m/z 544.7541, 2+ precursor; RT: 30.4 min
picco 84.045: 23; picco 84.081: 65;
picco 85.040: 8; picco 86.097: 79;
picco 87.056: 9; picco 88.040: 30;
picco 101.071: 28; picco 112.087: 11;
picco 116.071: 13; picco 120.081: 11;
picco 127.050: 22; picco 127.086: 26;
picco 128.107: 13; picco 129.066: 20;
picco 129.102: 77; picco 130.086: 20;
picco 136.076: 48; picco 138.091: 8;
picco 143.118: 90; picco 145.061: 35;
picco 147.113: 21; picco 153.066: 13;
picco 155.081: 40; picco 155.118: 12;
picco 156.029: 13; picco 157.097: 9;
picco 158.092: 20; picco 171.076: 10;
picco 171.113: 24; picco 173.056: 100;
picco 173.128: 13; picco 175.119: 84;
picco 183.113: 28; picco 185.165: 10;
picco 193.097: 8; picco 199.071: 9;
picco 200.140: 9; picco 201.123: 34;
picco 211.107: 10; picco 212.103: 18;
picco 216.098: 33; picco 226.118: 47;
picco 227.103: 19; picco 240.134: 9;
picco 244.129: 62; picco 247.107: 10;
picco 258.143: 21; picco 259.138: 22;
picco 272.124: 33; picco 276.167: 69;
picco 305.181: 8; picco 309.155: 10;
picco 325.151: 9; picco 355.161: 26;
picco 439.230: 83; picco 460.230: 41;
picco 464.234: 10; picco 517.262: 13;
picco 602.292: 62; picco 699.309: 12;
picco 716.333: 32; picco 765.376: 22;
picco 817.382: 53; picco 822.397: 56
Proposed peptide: DGVTNYYTR, very high, 99%
Formula: C47H69N13O17
Calculated mass: 1087.4934 Da
Source protein: Flagellar basal-body rod protein FlgF (flgF, A0A0B6AS33)
Residues: 106-114
Peak annotations: 175.119 (y1), 276.167 (y2), 439.230 (y3), 602.292 (y4), 716.333 (y5), 817.382 (y6), 173.056 (b2), 272.124 (b3), 158.092 (y1-NH3), 259.138 (y2-NH3), 699.309 (y5-NH3), 355.161 (b4-H2O), 88.040 (a1), 145.061 (a2), 244.129 (a3), 129.102 (int. GV-CO), 157.097 (int. GV), 173.128 (int. VT-CO), 183.113 (int. VT-H2O), 201.123 (int. VT), 216.098 (int. TN), 240.134 (int. GVT-H2O), 258.143 (int. GVT), 87.056 (N immonium), 112.087 (R-NH3 immonium), 136.076 (Y immonium)

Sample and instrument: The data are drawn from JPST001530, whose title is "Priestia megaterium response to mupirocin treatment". Source organism: Priestia megaterium NBRC 15308 = ATCC 14581. Experimental condition: strain: NBRC 15308 (ATCC 14581). For digestion, trypsin was used. Acquisition instrument: Q Exactive.